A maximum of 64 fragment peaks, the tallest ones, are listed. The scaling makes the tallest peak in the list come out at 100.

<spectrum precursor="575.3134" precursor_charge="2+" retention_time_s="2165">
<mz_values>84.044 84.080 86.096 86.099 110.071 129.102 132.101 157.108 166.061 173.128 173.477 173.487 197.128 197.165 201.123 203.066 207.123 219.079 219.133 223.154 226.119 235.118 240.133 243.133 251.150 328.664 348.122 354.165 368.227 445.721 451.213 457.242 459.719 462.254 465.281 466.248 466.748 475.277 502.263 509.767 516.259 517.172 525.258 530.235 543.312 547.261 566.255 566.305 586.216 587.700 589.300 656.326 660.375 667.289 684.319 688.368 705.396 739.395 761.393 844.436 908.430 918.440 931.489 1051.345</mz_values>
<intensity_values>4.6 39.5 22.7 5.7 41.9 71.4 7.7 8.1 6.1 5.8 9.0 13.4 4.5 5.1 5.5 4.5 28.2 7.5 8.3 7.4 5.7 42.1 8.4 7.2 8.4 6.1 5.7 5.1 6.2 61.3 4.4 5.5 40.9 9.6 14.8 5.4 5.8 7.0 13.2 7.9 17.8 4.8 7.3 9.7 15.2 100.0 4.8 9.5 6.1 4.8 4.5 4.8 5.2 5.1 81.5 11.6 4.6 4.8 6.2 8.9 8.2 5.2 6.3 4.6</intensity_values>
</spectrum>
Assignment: none found
Observed mass: 1148.612 Da

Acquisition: The sample was prepared from Homo sapiens. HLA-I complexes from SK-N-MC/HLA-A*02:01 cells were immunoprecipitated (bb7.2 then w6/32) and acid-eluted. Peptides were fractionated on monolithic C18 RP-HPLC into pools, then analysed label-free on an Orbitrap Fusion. Sample conditions: run type: fraction series; strain: SK-N-MC expressing HLA-A*02:01; material: cells; health: Ewing sarcoma; treatment: interferon gamma; dose: 100 IU/mL; time: 24 h; extract: HLA class I peptides (bb7.2 immunoprecipitation); fraction: 9. The experiment did not involve protease digestion of the sample. These are HCD spectra acquired on Orbitrap Fusion.